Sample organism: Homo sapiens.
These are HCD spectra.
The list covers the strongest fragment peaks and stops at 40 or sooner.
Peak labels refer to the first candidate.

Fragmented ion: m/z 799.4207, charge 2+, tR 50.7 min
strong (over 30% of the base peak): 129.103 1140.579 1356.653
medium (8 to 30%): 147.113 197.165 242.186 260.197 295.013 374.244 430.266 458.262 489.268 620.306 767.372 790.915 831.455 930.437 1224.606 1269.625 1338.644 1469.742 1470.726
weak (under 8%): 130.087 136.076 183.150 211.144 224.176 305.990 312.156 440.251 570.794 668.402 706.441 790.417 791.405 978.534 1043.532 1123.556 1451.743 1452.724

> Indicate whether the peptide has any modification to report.
Negative.

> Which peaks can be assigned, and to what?
- y1, 147.11
- y2, 260.20
- y3, 374.24
- y4, 489.27
- y5, 620.31
- y6, 767.37
- y7, 930.44
- y8, 1043.53
- y9, 1140.58
- y9++, 570.79
- y10, 1269.63
- y11, 1356.65
- y12, 1469.74
- b2, 242.19
- b4, 458.26
- b6, 668.40
- b7, 831.46
- b8, 978.53
- b10, 1224.61
- b11, 1338.64
- b12, 1451.74
- y1-H2O, 129.10
- y1-NH3, 130.09
- y9-NH3, 1123.56
- y12-NH3, 1452.72
- b2-H2O, 224.18
- b4-H2O, 440.25
- a4, 430.27
- p-H2O++, 790.42
- p-NH3++, 790.92
- int PL-CO, 183.15
- int PL, 211.14
- immonium Y, 136.08

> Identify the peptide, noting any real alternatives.
KISEPLYFMDNLK
Probability correct: 99%
Other contenders: none

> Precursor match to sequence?
Error +2.9 ppm vs. calculated m/z 799.4184.

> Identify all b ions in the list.
b2, b4, b6, b7, b8, b10, b11 and b12.

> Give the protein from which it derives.
Long-chain fatty acid transport protein 6 (SLC27A6, Q9Y2P4), residues 586 to 598.